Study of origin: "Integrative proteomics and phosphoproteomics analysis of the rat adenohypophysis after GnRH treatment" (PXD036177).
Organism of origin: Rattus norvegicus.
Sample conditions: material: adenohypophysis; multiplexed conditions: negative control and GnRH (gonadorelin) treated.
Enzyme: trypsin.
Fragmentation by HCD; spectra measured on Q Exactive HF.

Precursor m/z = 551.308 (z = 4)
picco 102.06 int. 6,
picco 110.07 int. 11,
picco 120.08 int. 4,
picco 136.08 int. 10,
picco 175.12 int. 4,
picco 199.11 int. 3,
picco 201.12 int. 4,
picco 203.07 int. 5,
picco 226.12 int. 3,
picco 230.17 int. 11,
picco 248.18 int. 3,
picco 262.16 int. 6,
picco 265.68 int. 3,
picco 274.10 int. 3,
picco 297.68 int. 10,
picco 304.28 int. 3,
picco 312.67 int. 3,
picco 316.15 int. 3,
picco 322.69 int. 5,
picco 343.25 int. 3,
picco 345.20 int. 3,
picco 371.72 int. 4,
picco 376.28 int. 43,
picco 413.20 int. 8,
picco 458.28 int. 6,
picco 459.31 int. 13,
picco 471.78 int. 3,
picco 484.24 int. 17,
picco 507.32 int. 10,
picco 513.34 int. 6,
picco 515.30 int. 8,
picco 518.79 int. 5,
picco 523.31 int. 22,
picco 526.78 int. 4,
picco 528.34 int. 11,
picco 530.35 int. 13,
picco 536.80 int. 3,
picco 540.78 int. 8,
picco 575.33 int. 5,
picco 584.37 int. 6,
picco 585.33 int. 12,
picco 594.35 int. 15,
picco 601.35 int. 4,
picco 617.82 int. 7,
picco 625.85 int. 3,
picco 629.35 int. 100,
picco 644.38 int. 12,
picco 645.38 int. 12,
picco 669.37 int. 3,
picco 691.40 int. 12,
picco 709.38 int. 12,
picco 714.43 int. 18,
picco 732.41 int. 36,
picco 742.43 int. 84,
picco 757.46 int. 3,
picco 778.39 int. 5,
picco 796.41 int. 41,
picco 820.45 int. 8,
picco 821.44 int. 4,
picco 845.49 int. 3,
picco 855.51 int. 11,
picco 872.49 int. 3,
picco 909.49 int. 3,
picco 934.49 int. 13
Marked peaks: y1 +K(tmt) (376.28), y2 +M (507.32), y3 +H (644.38), y3^2 (322.69), y4 +I (757.46), y5 +D (872.49), y7^2 +TV (536.80), y8^2 +P (585.33), b1 +(tmt)-L (343.25), b4 +AGG (528.34), b5 +Y (691.40), b6 +E (820.45), b7 +N (934.49), y9-H2O^2 (625.85), TVD internal (316.15), PTVD internal (413.20), E immonium (102.06), H immonium (110.07), Y immonium (136.08), tag ion (230.17)
Best match: (tmt)-LAGGYENVPTVDIHMK(tmt) (prob. 99%)
PTMs: a TMT 6/10/11-plex tag on the N-terminus and a TMT 6/10/11-plex tag on K16
Matched intensity: 26%
Cleavages seen: 12 of 15
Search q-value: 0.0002
Protein match: Multifunctional procollagen lysine hydroxylase and glycosyltransferase LH3 (Plod3, Q5U367)
Protein positions: 603-618
Organism: Rattus norvegicus